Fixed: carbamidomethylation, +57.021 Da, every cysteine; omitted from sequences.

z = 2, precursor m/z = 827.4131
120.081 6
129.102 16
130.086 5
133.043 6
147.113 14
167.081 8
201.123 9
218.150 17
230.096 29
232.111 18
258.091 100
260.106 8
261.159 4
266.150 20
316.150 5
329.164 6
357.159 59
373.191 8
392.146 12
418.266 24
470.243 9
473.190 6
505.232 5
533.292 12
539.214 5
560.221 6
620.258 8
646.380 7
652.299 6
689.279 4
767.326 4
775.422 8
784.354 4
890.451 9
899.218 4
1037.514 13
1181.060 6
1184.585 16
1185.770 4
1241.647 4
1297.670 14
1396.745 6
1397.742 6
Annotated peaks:
mz,ion
258.091,b2
357.159,b3
230.096,a2
418.266,y4
232.111,internal CV-CO
218.150,y2
1184.585,y10
129.102,y1-H2O
147.113,y1
1297.670,y11
1037.514,y9
533.292,y5
392.146,internal FDE
201.123,y2-NH3
470.243,b4
890.451,y8
373.191,internal CVL
260.106,internal CV
775.422,y7
646.380,y6
1397.742,y12 isotope
120.081,imm F
133.043,imm C(cam)
329.164,a3
473.190,internal DELD
1396.745,y12
316.150,internal LDS
505.232,internal FDEL
539.214,internal FFDE
130.086,y1-NH3
261.159,internal LF
Possible peptides:
1) PCVLFFDELDSIAK: 99%
Modifications: only the fixed ones; Precursor error: -0.2 ppm; Bonds covered: 11 of 13; Taxon: Homo sapiens

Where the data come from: The sample was taken from Homo sapiens. Sample conditions: clinical group: histologically normal; time: fetal; material: ovary; extract: basic reversed-phase peptide fractionation; method: basic reversed-phase fractionation, LTQ Orbitrap Elite; fraction: 16. The method of fragmentation was HCD.